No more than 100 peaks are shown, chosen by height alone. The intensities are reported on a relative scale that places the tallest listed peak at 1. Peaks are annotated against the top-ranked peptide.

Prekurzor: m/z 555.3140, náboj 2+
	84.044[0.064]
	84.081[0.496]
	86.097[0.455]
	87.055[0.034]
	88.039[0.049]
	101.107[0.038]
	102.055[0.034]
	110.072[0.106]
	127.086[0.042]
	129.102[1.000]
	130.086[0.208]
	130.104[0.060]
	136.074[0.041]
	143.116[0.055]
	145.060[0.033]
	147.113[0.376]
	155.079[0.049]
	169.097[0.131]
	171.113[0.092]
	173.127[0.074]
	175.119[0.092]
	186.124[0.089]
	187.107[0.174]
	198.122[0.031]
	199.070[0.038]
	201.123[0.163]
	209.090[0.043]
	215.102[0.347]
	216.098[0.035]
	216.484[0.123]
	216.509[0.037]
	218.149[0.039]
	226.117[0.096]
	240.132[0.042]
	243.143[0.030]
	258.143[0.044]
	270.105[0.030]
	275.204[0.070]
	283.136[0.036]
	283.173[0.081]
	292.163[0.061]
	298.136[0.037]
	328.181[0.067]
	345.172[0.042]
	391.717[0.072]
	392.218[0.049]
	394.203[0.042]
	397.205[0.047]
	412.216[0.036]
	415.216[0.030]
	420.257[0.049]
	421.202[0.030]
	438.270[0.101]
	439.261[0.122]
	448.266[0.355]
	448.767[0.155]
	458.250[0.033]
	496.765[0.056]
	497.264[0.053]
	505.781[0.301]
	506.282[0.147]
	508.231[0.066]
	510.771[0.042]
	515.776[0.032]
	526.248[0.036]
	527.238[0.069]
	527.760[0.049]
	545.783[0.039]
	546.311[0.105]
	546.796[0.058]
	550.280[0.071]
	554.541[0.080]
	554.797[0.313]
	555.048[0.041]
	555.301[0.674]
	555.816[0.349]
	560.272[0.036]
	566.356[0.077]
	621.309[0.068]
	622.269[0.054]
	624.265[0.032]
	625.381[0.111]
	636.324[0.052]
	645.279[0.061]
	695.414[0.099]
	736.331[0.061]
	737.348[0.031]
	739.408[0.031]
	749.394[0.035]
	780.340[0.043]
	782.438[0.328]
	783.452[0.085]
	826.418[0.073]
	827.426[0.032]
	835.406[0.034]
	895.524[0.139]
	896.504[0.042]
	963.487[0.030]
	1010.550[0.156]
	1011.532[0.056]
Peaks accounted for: 84.044 is imm(E-H2O), 84.081 is imm(K-NH3), 86.097 is imm(L/I), 88.039 is imm(D), 101.107 is imm(K), 102.055 is imm(E), 129.102 is y(1)-H2O, 130.086 is y(1)-NH3, 130.104 is y(1)-H2O 13C, 136.074 is imm(Y), 147.113 is y(1), 173.127 is internal LS-CO, 187.107 is a(2), 201.123 is internal LS, 215.102 is b(2), 240.132 is internal EK-H2O, 258.143 is internal EK, 275.204 is y(2), 292.163 is internal KY, 328.181 is b(3), 391.717 is y(6)++, 392.218 is y(6)++ 13C, 397.205 is b(4)-H2O, 415.216 is b(4), 420.257 is y(3)-H2O, 438.270 is y(3), 439.261 is y(7)-H2O++, 448.266 is y(7)++, 448.767 is y(7)++ 13C, 496.765 is y(8)-H2O++, 497.264 is y(8)-H2O++ 13C, 505.781 is y(8)++, 506.282 is y(8)++ 13C, 526.248 is b(5)-H2O, 546.311 is p-H2O++, 546.796 is p-NH3++, 566.356 is y(4), 695.414 is y(5), 782.438 is y(6), 835.406 is b(7), 895.524 is y(7), 1010.550 is y(8)
Shortlist:
1. VDLSEKYKK	99%
Elemental formula: C50H84N12O16 | Calculated monoisotopic mass: 1108.6128 Da | Precursor error: +0.6 ppm | Explained intensity: 60% | Bond coverage: 8 of 8 | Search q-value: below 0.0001

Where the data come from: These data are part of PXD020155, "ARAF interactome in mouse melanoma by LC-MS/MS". Sample organism: Mus musculus. Experimental condition: strain: NRAS-mutated mouse melanoma cells; material: cultured melanoma cells; medium: HAM F-12 with 10% fetal bovine serum; extract: anti-ARAF immunoprecipitation, on-bead tryptic digest. Cleaved with trypsin. The mass spectrometer used was Q Exactive HF-X, with HCD as the fragmentation method.